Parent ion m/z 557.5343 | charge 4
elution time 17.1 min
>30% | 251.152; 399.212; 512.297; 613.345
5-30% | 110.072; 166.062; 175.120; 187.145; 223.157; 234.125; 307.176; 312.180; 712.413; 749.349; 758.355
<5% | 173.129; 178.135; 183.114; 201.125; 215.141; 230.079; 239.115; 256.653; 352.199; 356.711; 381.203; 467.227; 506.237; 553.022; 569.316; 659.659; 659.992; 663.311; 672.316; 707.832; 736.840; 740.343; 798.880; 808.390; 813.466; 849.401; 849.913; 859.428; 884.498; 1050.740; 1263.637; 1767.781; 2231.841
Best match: LHTDGAHERPGGDATVTISHR
ID confidence: near certain, 99%
Bonds covered: 11 of 20
Protein: Bifunctional methylenetetrahydrofolate dehydrogenase/cyclohydrolase, mitochondrial (MTHFD2, P13995)
Residues: 213-233
Species: Homo sapiens
Precursor neutral mass: 2226.108 Da
Residues the ladder does not order: L1-H2, G5-D13
Peaks accounted for:
y5: 613.345
y3: 399.212
b2: 251.152
y4: 512.297
y6: 712.413
y1: 175.120
int TI-CO: 187.145
b15-H2O 2+: 749.349
y2: 312.180
b15 2+: 758.355
immonium H: 110.072
a2: 223.157
y5 2+: 307.176
b4: 467.227
y7: 813.466
b14 2+: 707.832
int TV-CO: 173.129
int TV: 201.125
y6 2+: 356.711
b3: 352.199
int TI: 215.141
b16-H2O 2+: 798.880
b13 2+: 672.316
y19 3+: 659.659
b17-H2O 2+: 849.401
y3-H2O: 381.203
y4 2+: 256.653
b13-H2O 2+: 663.311
b5-H2O: 506.237
int TV-H2O: 183.114
y8: 884.498
int GGD: 230.079
int HT: 239.115

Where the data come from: Biological source: Homo sapiens. Acquired with HCD fragmentation.